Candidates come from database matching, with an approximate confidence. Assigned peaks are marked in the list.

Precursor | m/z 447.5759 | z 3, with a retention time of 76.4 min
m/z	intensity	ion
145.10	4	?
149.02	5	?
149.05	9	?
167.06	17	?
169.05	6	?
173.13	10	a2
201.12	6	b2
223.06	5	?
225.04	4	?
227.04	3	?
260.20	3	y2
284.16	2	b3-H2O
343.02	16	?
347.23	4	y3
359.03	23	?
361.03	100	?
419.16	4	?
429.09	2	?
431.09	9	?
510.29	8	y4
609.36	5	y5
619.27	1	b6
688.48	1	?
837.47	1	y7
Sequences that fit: {"TVTAMDIVYSLK": 0.99}
Mods: none | Precursor mass error: +0.1 ppm | Intensity explained: 16% | Source protein: Histone H4 (PF3D7_1105000, Q8IIV2) | Position in protein: 81-92 | Species: Plasmodium falciparum | Stretches of unproven order: T1-V2, T3-M5, L11-K12

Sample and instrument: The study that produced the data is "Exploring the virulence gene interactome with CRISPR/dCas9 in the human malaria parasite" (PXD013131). The sample is from Plasmodium falciparum 3D7. Conditions of this sample: strain: 3D7. Proteolysis: trypsin. Fragment spectra were generated by HCD and measured on Q Exactive HF-X.